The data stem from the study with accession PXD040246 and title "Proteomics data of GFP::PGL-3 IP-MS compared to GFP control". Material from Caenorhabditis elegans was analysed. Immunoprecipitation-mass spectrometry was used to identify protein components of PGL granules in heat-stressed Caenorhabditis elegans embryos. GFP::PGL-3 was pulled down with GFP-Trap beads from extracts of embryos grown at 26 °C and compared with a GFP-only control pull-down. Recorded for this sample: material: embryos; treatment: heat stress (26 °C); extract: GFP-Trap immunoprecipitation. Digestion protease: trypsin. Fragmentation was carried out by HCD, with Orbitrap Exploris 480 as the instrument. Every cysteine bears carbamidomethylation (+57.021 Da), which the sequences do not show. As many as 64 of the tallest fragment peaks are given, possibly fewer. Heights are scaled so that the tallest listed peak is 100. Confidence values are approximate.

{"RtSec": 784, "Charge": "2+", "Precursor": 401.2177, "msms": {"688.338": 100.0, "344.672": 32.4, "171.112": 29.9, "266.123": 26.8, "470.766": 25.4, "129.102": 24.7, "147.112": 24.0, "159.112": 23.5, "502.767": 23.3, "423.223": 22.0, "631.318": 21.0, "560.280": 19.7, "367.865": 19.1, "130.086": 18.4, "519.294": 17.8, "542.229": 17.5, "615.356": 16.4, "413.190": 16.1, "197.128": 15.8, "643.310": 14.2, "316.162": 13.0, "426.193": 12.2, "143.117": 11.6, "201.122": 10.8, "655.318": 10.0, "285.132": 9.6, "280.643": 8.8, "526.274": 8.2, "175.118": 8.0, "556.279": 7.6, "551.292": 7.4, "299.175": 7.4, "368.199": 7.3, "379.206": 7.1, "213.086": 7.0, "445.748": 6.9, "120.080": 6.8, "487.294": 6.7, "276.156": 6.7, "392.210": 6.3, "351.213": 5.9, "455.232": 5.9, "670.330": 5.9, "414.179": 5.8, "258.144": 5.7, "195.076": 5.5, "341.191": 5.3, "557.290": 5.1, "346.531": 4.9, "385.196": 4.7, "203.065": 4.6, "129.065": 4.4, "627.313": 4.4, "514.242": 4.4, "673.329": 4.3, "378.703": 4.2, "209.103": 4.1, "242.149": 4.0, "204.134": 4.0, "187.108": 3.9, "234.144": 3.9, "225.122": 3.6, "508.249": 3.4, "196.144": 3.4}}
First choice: LGAHFEK [firm, 99%]
Modifications: none
Chemical formula: C37H56N10O10
Theoretical neutral mass: 800.4181 Da
Error: +3.4 ppm
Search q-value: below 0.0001
Annotated peaks: 688.338 y(6); 344.672 y(6)++; 171.112 b(2); 266.123 internal GAH; 129.102 y(1)-H2O; 147.112 y(1); 423.223 y(3); 631.318 y(5); 560.280 y(4); 130.086 y(1)-NH3; 413.190 internal GAHF; 316.162 y(5)++; 143.117 a(2); 655.318 b(6); 285.132 internal HF; 280.643 y(4)++; 526.274 b(5); 379.206 b(4); 120.080 F immonium; 276.156 y(2); 392.210 precursor-H2O++; 351.213 a(4); 670.330 y(6)-H2O; 414.179 internal HFE; 258.144 y(2)-H2O; 129.065 internal GA; 209.103 internal AH; 242.149 b(3)